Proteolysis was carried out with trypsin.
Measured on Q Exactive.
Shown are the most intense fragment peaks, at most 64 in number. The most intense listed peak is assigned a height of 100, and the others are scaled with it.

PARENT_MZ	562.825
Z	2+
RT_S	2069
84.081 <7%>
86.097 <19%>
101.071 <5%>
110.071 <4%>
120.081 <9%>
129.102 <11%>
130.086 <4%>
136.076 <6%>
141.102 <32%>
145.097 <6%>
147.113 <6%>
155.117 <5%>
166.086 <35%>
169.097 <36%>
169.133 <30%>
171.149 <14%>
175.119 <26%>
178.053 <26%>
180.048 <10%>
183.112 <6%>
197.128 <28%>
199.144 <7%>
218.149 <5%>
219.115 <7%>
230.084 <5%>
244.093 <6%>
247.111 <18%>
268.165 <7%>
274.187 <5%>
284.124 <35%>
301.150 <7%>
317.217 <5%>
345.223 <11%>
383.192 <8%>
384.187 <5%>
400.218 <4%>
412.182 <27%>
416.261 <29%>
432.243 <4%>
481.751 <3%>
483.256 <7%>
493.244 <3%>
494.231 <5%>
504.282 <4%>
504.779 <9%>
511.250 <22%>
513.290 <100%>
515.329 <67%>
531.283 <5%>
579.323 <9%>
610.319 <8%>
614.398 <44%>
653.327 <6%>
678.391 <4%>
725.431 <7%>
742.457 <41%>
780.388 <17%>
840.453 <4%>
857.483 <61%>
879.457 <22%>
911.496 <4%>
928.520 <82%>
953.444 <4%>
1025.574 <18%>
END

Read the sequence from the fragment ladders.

Precursor: m/z 562.825; charge: 2+; neutral mass: 1123.635 Da.

y fragments, read from the C-terminus, starting with one water and one proton (19.018):
y1 175.119: +156.101 = R
y2 274.187: +99.068 = V
y3 345.223: +71.036 = A
y4 416.261: +71.038 = A
y5 515.329: +99.068 = V
y6 614.398: +99.069 = V
y7 742.457: +128.059 = Q
y8 857.483: +115.026 = D
y9 928.520: +71.037 = A
y10 1025.574: +97.054 = P
From the final y ion to the whole peptide (MH+): 99.07 = V

b series, N-terminal end first, starting from the mass of a proton (1.007):
b2 197.128: +196.121 = a gap (could be P + V, in either order)
b3 268.165: +71.037 = A
b4 383.192: +115.027 = D
b5 511.250: +128.058 = Q
b6 610.319: +99.069 = V

So the match is VPADQVVAAVR, and its mass works out to 1123.635 Da.

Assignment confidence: very strong, 99%
Identified fragments:
175.119  y1
274.187  y2
345.223  y3
416.261  y4
515.329  y5
614.398  y6
742.457  y7
857.483  y8
928.520  y9
1025.574  y10
513.290  y10(2+)
197.128  b2
268.165  b3
383.192  b4
511.250  b5
610.319  b6
725.431  y7-17
840.453  y8-17
911.496  y9-17
504.282  y10-18(2+)
504.779  y10-17(2+)
493.244  b5-18
169.133  a2
483.256  a5
141.102  internal PA-28
169.097  internal PA
171.149  internal VV-28
199.144  internal VV
244.093  internal DQ
284.124  internal PAD
412.182  internal PADQ
101.071  Imm-Q